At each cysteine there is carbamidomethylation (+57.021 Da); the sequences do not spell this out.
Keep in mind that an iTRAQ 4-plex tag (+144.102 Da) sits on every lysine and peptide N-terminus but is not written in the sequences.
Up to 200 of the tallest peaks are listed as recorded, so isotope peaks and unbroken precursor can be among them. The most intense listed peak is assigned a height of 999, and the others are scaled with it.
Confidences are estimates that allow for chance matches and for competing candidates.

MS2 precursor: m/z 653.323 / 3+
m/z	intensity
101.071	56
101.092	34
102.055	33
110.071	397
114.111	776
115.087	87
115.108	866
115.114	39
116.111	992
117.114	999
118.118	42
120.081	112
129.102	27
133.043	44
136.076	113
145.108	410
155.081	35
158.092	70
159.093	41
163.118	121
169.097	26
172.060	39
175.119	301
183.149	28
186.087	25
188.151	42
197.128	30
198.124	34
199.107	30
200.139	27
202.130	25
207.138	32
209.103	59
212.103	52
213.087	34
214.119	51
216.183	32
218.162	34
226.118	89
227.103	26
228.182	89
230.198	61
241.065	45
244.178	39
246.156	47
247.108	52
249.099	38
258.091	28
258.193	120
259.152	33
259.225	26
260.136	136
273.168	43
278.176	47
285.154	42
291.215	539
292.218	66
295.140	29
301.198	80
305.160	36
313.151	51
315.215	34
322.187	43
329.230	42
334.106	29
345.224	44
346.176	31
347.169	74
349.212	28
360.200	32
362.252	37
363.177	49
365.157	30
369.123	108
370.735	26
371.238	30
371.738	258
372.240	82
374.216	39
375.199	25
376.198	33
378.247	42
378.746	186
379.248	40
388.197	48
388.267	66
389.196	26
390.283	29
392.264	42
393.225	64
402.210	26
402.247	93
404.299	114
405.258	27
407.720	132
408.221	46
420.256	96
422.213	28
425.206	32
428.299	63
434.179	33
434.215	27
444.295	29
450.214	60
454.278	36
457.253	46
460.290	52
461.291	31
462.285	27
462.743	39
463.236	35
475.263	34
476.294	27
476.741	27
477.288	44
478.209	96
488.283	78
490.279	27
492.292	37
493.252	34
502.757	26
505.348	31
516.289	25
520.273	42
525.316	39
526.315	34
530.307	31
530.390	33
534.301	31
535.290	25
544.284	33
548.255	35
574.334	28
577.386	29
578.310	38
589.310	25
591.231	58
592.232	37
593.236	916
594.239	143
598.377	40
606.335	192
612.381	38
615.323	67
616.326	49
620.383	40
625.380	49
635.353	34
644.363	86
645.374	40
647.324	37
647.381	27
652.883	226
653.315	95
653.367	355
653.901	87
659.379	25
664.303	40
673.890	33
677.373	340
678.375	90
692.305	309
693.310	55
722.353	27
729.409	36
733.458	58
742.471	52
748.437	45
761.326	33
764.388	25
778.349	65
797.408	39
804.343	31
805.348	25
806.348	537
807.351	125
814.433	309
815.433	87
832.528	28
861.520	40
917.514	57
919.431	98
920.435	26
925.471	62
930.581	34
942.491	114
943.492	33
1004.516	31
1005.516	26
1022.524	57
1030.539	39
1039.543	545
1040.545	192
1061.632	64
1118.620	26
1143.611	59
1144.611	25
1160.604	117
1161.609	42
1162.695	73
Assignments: y1 +R 175.119, y2 +F 322.187, y3 +A 393.225, y4 +V 492.292, y5 +N 606.335, y6 +A 677.373, y7 +H 814.433, y7++ 407.720, y8 +Q 942.491, y9 +P 1039.543, y9++ 520.273, b1 +D 260.136, b2 +S 347.169, b3 +M 478.209, b4 +D 593.236, b5 +V 692.305, b6 +N 806.348, b7 +I 919.431, y1-NH3 158.092, y2-NH3 305.160, y3-NH3 376.198, y4-NH3 475.263, y5-NH3 589.310, y7-NH3 797.408, y8-NH3 925.471, y8-NH3++ 463.236, y9-NH3 1022.524, a3 450.214, a6 778.349, parent-H2O+++ 647.324, int AN 186.087, int PQ-CO 198.124, int HA 209.103, int VN 214.119, int PQ 226.118, int ANV 285.154, int SMD 334.106, int PQH 363.177, int HANV 422.213, int PQHA 434.215, int PQHAN 548.255, imm(Q) 101.071, imm(H) 110.071, imm(F) 120.081, cleaved tag 145.108, reporter 114.111, reporter 115.108, reporter 115.114, reporter 116.111, reporter 117.114, reporter 13C 118.118, y7++ 13C 408.221, b4 13C 594.239, y6 13C 678.375, b5 13C 693.310, b6 13C 807.351, y7 13C 815.433, b7 13C 920.435, y8 13C 943.492, y9 13C 1040.545
Assignment: DSMDVNIPQHANVAFR
ID confidence: 99%
PTMs: only the fixed ones
Monoisotopic mass: 1956.9598 Da
Intensity explained: 59%
Bonds covered: 15 of 15
Protein match: Thioredoxin domain-containing protein 16 (Txndc16, Q7TN22)
Order not shown by the fragments: none

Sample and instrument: Sample: Mus musculus. Experimental condition: material: sperm; itraq mix: Cmtm4 knockout and wild type. Peptides were generated by digestion with trypsin. MS/MS acquired on Q Exactive.